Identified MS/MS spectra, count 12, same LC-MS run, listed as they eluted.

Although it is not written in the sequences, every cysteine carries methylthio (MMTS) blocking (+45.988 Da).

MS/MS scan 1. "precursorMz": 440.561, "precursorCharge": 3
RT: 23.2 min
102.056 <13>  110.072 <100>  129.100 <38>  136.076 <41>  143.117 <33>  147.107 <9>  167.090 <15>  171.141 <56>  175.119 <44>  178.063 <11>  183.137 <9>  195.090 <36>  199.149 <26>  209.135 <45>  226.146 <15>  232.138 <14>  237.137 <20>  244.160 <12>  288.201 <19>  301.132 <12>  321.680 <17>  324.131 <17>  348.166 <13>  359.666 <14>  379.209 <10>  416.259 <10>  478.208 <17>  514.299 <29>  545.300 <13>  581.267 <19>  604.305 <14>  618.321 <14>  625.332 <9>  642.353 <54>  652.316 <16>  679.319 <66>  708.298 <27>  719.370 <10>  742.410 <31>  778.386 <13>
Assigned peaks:
175.12	y1 +R
288.20	y2 +L
416.26	y3 +Q
545.30	y4 +E
642.35	y5 +P
321.68	y5^2
324.13	b3 +GHE
625.33	y5-NH3
167.09	a2
102.06	imm E
110.07	imm H
Matches:
- GHEPKEPEQLR 99%

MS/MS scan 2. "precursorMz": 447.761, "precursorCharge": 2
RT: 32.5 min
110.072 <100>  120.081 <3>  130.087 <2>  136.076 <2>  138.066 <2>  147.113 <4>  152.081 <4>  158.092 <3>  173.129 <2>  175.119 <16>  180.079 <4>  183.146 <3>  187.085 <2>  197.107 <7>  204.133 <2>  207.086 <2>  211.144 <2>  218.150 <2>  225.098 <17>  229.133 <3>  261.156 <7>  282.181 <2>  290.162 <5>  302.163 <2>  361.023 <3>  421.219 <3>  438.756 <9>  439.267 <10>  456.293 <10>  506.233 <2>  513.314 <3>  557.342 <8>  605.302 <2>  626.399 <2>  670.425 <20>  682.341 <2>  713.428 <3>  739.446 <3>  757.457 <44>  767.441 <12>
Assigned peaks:
175.12	y1 +R
456.29	y4 +PLA
557.34	y5 +T
670.43	y6 +L
757.46	y7 +S
225.10	b2 +HS
158.09	y1-NH3
439.27	y4-NH3
739.45	y7-H2O
207.09	b2-H2O
421.22	b4-H2O
438.76	precursor-H2O^2
211.14	int PL
282.18	int PLA
110.07	imm H
Matches:
- HSLTPLAR 99%

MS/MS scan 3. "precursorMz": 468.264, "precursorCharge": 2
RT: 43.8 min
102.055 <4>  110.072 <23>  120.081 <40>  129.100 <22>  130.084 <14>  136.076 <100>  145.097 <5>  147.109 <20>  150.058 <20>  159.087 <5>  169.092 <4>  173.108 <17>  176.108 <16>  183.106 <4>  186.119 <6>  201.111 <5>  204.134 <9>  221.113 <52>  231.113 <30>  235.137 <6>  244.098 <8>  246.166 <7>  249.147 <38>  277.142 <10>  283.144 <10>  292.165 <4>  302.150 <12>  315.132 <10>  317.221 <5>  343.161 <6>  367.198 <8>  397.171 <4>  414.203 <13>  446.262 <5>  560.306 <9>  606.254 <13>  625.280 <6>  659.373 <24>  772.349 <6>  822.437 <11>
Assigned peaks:
317.22	y3 +AVK
446.26	y4 +E
560.31	y5 +N
659.37	y6 +V
822.44	y7 +Y
315.13	int NEA
343.16	int VNE
102.06	imm E
136.08	imm Y
Matches:
- LYVNEAVK 99%

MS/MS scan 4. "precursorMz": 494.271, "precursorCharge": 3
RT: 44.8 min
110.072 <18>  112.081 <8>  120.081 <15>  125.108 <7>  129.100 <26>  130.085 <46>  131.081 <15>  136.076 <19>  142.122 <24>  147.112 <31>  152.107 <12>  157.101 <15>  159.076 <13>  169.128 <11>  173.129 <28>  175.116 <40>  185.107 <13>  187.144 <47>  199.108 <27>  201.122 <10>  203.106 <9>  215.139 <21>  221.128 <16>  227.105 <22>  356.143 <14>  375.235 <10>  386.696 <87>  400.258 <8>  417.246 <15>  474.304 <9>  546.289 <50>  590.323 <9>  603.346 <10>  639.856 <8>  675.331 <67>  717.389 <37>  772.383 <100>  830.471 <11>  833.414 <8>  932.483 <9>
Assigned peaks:
147.11	y1 +K
590.32	y10^2
639.86	y11^2 +V
203.11	b2 +TT
130.09	y1-NH3
136.08	imm Y
Matches:
- TTVYTVRPTDTVK 90%
Probable second peptide in the scan: SAINEVVTR (2+, m/z 494.77): b2 159.08, y3 375.24, y4 474.30, y5 603.35, y6 717.39, y7 830.47

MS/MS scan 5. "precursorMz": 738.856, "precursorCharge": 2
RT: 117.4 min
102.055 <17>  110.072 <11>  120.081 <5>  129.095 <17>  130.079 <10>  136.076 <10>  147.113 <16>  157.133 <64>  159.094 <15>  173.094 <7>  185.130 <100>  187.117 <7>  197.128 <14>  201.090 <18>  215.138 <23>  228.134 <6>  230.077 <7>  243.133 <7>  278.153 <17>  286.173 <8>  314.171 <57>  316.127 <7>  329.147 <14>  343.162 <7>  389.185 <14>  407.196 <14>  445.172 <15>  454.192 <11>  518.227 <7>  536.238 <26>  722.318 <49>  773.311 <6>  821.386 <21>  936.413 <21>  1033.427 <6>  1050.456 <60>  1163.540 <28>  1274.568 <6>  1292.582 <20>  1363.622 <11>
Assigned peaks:
147.11	y1 +K
278.15	y2 +M
407.20	y3 +E
536.24	y4 +E
722.32	y5 +W
821.39	y6 +V
936.41	y7 +D
1050.46	y8 +N
1163.54	y9 +I
1292.58	y10 +E
1363.62	y11 +A
185.13	b2 +LA
314.17	b3 +E
389.19	y3-H2O
518.23	y4-H2O
1033.43	y8-NH3
1274.57	y10-H2O
157.13	a2
286.17	a3
215.14	int EI-CO
228.13	int IN
230.08	int ND
243.13	int EI
316.13	int WE
329.15	int NDV
343.16	int IND
445.17	int WEE
102.06	imm E
159.09	imm W
Matches:
- LAEINDVWEEMK 99%

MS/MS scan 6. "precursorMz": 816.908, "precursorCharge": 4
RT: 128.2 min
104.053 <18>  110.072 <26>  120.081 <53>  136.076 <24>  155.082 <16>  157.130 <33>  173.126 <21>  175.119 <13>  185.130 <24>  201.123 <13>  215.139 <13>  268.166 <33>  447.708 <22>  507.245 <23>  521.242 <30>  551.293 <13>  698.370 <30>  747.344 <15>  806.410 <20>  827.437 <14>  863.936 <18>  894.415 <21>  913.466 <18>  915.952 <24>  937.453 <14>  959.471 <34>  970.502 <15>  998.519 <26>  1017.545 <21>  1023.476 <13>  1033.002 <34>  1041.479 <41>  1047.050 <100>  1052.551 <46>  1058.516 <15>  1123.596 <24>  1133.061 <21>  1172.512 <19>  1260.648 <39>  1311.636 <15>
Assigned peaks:
175.12	y1 +R
551.29	y5
827.44	y7 +YL
1052.55	y9 +PQ
1123.60	y10 +A
1260.65	y11 +H
863.94	y15^2
913.47	y16^2 +V
998.52	y18^2 +GL
1047.05	y19^2 +P
698.37	y19^3
747.34	b6
894.42	b7 +F
447.71	b7^2
1041.48	b8 +F
521.24	b8^2
1172.51	b9 +M
1023.48	b8-H2O
215.14	a2
155.08	int PG
268.17	int PGL
104.05	imm M
110.07	imm H
120.08	imm F
136.08	imm Y
Matches:
- ELTHHEFFMPGLVDTHIHAPQYLFAGTR 99%

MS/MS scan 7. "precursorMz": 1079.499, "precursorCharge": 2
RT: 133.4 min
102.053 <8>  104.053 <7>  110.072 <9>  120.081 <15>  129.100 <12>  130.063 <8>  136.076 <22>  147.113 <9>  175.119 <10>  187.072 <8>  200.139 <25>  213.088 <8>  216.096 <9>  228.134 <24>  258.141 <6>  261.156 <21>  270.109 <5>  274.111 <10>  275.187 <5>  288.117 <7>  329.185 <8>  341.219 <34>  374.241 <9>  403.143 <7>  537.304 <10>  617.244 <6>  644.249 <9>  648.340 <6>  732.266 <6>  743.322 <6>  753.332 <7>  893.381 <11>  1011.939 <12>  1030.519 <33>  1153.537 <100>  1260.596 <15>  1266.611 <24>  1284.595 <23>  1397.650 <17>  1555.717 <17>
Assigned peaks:
147.11	y1 +K
261.16	y2 +N
374.24	y3 +L
537.30	y4 +Y
1153.54	y9
1266.61	y10 +L
1397.65	y11 +M
1555.72	y13 +SA
129.10	y1-H2O
648.34	y5-NH3
743.32	b8-H2O
187.07	int EG
200.14	int LN-CO
228.13	int LN
270.11	int GET-H2O
288.12	int GET
403.14	int SEGE
617.24	int PLECQ
104.05	imm M
136.08	imm Y
Matches:
- VSEGETSAMLPLECQYLNK 90%

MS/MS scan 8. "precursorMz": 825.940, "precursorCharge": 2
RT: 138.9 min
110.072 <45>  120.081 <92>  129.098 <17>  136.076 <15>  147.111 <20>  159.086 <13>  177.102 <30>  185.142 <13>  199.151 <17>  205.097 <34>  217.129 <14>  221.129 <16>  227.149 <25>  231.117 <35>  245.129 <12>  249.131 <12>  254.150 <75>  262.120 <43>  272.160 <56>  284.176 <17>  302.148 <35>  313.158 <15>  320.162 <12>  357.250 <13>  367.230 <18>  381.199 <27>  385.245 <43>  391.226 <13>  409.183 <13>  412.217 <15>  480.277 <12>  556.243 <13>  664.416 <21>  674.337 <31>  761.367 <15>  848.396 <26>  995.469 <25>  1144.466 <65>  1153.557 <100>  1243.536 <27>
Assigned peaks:
147.11	y1 +K
556.24	y4 +MYD
1153.56	y10
272.16	b3 +GTI
385.25	b4 +L
254.15	b3-H2O
367.23	b4-H2O
357.25	a4
412.22	int PNLS
136.08	imm Y
Matches:
- GTILIPNLSSVMYDK 90%
Probable second peptide in the scan: GFGFVCFSSPEEATK (2+, m/z 826.36): b2 205.10, b3 262.12, y6 674.34, y7 761.37, y8 848.40, y9 995.47, y10 1144.47, y11 1243.54

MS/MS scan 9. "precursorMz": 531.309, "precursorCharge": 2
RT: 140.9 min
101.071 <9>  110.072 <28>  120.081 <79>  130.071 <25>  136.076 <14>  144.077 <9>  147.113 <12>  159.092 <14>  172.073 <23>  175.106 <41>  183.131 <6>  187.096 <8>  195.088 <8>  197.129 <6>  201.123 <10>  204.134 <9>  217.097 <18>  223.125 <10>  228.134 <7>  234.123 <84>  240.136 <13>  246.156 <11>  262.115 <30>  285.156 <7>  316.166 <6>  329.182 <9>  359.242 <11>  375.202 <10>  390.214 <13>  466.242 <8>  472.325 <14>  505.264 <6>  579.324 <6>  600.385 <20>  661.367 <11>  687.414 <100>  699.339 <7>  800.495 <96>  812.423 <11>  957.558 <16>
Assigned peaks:
246.16	y2 +AR
359.24	y3 +L
472.33	y4 +L
600.39	y5 +Q
687.41	y6 +S
800.50	y7 +L
262.12	b2 +NF
375.20	b3 +L
234.12	a2
201.12	int LS
329.18	int LSQ
101.07	imm Q
120.08	imm F
Matches:
- NFLSQLLAR 99%

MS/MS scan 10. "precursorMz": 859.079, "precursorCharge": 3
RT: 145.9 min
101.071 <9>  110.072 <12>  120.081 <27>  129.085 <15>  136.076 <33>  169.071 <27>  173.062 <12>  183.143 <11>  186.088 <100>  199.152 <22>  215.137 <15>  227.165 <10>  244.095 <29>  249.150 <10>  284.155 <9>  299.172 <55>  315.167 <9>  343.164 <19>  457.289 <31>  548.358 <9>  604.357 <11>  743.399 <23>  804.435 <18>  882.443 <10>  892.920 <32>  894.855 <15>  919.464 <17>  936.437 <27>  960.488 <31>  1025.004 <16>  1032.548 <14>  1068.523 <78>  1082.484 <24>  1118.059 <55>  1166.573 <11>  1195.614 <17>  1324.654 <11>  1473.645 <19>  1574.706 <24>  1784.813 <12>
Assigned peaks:
457.29	y4
604.36	y5 +F
804.44	y7 +EA
919.46	y8 +D
1032.55	y9 +L
1195.61	y10 +Y
1324.65	y11 +E
1473.65	y12 +C
1574.71	y13 +T
892.92	y15^2 +PI
936.44	y16^2 +S
1082.48	y18^2 +YE
186.09	b2 +GQ
299.17	b3 +L
215.14	int IT
101.07	imm Q
120.08	imm F
136.08	imm Y
Matches:
- GQLIYESPITCEYLDEAFPGRK 99%

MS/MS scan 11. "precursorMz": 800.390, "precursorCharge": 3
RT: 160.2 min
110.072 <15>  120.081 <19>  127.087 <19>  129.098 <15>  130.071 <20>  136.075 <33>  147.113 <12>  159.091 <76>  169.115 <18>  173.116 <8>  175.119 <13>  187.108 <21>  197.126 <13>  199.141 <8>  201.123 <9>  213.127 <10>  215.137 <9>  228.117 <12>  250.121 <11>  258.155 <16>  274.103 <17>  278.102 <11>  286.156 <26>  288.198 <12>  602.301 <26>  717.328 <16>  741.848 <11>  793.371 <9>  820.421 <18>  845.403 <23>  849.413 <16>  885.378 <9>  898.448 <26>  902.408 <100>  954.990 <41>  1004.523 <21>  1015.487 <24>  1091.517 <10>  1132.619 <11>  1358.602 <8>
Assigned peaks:
175.12	y1 +R
602.30	y5
717.33	y6 +D
902.41	y9 +GGA
1015.49	y10 +L
286.16	b2 +VW
885.38	y9-NH3
159.09	imm W
Matches:
- VWWEPALSASAWLGGADGQQNR 90%

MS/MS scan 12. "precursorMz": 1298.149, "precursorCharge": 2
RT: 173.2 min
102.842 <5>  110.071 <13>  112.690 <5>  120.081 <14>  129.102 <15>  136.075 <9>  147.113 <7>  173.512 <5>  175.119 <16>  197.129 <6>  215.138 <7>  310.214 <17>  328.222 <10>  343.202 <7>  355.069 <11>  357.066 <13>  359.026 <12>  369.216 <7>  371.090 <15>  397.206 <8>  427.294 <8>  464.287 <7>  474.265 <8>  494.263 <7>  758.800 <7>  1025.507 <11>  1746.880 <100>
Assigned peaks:
147.11	y1 +K
397.21	y3 +SY
1025.51	y9
1746.88	y16
215.14	b2 +LT
328.22	b3 +L
427.29	b4 +V
129.10	y1-H2O
197.13	b2-H2O
310.21	b3-H2O
494.26	int PGPLE
136.08	imm Y
Matches:
- LTLVCTTAPGPLELDLTGDLESYK 90%

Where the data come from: Sample origin: Gallus gallus. The study asks how chicken astrovirus infection, linked to white chick syndrome, changes the spleen proteome. Twenty-one-day-old specific-pathogen-free White Leghorn chickens were orally infected with the virus or given PBS, and spleens taken 4 days later were compared by label-free quantitative proteomics and integrated with earlier RNA-seq data. Sample conditions: strain: specific-pathogen-free White Leghorn; material: spleen; time: 4 days post-infection. The peptides result from digestion with trypsin. The instrument used was Q Exactive.